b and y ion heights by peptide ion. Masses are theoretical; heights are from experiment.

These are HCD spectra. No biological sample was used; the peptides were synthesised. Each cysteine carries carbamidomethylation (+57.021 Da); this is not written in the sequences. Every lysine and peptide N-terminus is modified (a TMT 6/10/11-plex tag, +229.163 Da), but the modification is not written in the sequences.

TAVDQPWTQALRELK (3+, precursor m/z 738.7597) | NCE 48
331.218;52 [b1]
376.276;41 [y1]
387.755;2 [y4 2+]
402.255;66 [b2]
479.816;2 [y6 2+]
489.360;24 [y2]
501.323;38 [b3]
543.845;2 [y7 2+]
616.350;100 [b4]
618.402;17 [y3]
735.935;4 [y10 2+]
744.409;47 [b5]
774.503;2 [y4]
799.964;2 [y11 2+]
841.462;2 [b6]
958.625;2 [y6]
1086.683;2 [y7]
1187.731;3 [y8]
1373.810;2 [y9]
1470.863;4 [y10]

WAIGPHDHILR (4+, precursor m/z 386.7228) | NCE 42
175.119;78 [y1]
264.149;1 [y6 3+]
269.677;3 [y4 2+]
288.203;37 [y2]
327.190;1 [y5 2+]
395.720;19 [y6 2+]
401.287;19 [y3]
416.250;100 [b1]
444.246;3 [y7 2+]
472.757;3 [y8 2+]
487.287;76 [b2]
538.346;63 [y4]
600.371;3 [b3]
653.373;28 [y5]
790.432;12 [y6]

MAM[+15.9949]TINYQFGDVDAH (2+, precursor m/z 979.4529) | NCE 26
156.077;100 [y1]
227.114;62 [y2]
342.141;41 [y3]
361.211;14 [b1]
432.248;8 [b2]
441.209;24 [y4]
556.236;5 [y5]
579.283;5 [b3]
613.258;24 [y6]
680.331;8 [b4]
760.326;24 [y7]
793.415;24 [b5]
888.385;5 [y8]
907.458;19 [b6]
1051.448;5 [y9]
1070.521;16 [b7]
1165.491;8 [y10]
1198.580;27 [b8]
1345.648;11 [b9]
1379.623;3 [y12]
1402.670;3 [b10]
1517.697;14 [b11]
1616.765;8 [b12]
1731.792;11 [b13]
1802.829;14 [b14]

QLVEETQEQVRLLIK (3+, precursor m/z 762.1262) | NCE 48
358.229;100 [b1]
376.276;51 [y1]
436.318;1 [y5 2+]
471.313;46 [b2]
489.360;23 [y2]
549.882;2 [y7 2+]
570.381;28 [b3]
602.444;13 [y3]
699.424;21 [b4]
715.528;7 [y4]
728.956;1 [y10 2+]
828.466;15 [b5]
857.999;1 [y12 2+]
929.514;5 [b6]
1057.573;3 [b7]
1186.615;2 [b8]
1456.905;1 [y10]

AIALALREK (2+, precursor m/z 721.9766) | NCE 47
301.207;100 [b1]
376.276;36 [y1]
414.291;61 [b2]
469.821;2 [b7 2+]
485.328;77 [b3]
505.318;19 [y2]
534.342;1 [b8 2+]
598.413;41 [b4]
661.419;4 [y3]
669.450;34 [b5]
774.503;3 [y4]
782.534;10 [b6]
845.541;5 [y5]
938.635;2 [b7]
958.625;4 [y6]
1029.662;8 [y7]
1067.677;2 [b8]
1142.746;6 [y8]

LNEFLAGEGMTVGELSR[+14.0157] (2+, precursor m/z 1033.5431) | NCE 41
189.135;61 [y1]
276.167;9 [y2]
343.254;63 [b1]
389.251;28 [y3]
457.297;46 [b2]
575.315;14 [y5]
586.340;100 [b3]
674.383;10 [y6]
733.408;71 [b4]
846.492;44 [b5]
906.471;7 [y8]
917.529;24 [b6]
963.493;22 [y9]
974.551;17 [b7]
1103.593;15 [b8]
1149.557;13 [y11]
1160.615;17 [b9]
1220.594;20 [y12]
1333.678;8 [y13]

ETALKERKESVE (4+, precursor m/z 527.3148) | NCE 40
148.060;59 [y1]
247.129;19 [y2]
359.213;41 [b1]
429.599;14 [b7 3+]
460.260;41 [b2]
488.293;11 [y8 3+]
488.785;57 [y6 2+]
501.323;89 [b5 2+]
525.987;5 [y9 3+]
531.298;100 [b3]
549.666;27 [y10 3+]
553.306;11 [y7 2+]
565.845;54 [b6 2+]
583.349;78 [y11 3+]
591.699;19 [b9 3+]
643.895;8 [b7 2+]
644.382;84 [b4]
820.461;19 [y5]
874.520;8 [y11 2+]